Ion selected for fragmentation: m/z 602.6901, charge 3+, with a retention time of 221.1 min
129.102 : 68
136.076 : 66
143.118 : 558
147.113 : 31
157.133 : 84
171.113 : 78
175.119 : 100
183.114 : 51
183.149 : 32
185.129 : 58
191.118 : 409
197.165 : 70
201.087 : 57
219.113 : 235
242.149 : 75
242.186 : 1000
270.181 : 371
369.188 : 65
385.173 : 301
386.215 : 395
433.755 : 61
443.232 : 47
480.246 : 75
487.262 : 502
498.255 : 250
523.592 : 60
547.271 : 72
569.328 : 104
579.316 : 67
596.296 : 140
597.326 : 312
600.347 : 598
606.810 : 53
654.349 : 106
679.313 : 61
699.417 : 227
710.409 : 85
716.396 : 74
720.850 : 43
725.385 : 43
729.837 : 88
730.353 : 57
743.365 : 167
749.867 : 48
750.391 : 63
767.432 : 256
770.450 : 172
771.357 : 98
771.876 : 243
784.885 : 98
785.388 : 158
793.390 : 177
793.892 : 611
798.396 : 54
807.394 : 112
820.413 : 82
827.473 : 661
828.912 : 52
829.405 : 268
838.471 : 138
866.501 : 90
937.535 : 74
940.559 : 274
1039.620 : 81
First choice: [Carbamidomethyl]-LVPTADLVIGAVLTPGGR
Conf.: favoured
Competing matches: none
Matched peaks: 143.118 is a(1), 171.113 is b(1), 175.119 is y(1), 242.149 is int IGA, 242.186 is a(2), 270.181 is b(2), 369.188 is y(4)-17, 385.173 is int PTAD, 386.215 is y(4), 487.262 is y(5), 498.255 is int PTADL, 597.326 is int PTADLV, 600.347 is y(6), 654.349 is b(6), 699.417 is y(7), 767.432 is b(7), 770.450 is y(8), 827.473 is y(9), 866.501 is b(8), 940.559 is y(10), 1039.620 is y(11)

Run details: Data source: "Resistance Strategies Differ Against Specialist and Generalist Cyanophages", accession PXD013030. Conditions of this sample: organism: Synechococcus; treatment: cyanophage infection. Peptides were produced with trypsin as the protease. How were the spectra acquired? On Q Exactive, using HCD.